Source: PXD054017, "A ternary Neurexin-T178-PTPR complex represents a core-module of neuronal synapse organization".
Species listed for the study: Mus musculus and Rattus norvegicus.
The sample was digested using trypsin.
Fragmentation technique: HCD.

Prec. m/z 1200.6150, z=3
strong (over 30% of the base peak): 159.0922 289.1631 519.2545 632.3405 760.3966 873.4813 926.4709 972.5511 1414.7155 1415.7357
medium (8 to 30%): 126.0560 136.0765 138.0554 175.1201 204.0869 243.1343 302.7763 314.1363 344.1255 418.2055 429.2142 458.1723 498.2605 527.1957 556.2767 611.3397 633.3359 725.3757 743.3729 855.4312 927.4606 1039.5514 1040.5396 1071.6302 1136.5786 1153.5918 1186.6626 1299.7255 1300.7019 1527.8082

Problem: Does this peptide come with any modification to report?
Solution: No, none.

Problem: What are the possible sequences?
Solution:
- LEWPTDLAINPMDNSIYVLDNNVVLQITENR (99%)

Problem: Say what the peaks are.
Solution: 175.1201 -> y(1) | 289.1631 -> y(2) | 418.2055 -> y(3) | 519.2545 -> y(4) | 632.3405 -> y(5) | 760.3966 -> y(6) | 873.4813 -> y(7) | 972.5511 -> y(8) | 1071.6302 -> y(9) | 1414.7155 -> y(12) | 1527.8082 -> y(13) | 243.1343 -> b(2) | 429.2142 -> b(3) | 855.4312 -> b(7) | 926.4709 -> b(8) | 1039.5514 -> b(9) | 1153.5918 -> b(10) | 743.3729 -> y(6)-NH3 | 1136.5786 -> b(10)-NH3 | 314.1363 -> int PTD | 458.1723 -> int NPMD | 498.2605 -> int PTDLA | 611.3397 -> int PTDLAI | 136.0765 -> Imm-Y | 159.0922 -> Imm-W

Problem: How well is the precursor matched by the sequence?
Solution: Error in ppm: +7.1 (calculated m/z 1200.6065).

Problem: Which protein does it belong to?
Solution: Teneurin-3 (Tenm3, Q9WTS6, Mus musculus), residues 1358 to 1388 (not unique: other genes encoding it, 1).

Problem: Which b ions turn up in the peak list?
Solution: b2, b3, b7, b8, b9 and b10.

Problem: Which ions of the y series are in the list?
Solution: y1, y2, y3, y4, y5, y6, y7, y8, y9, y12 and y13.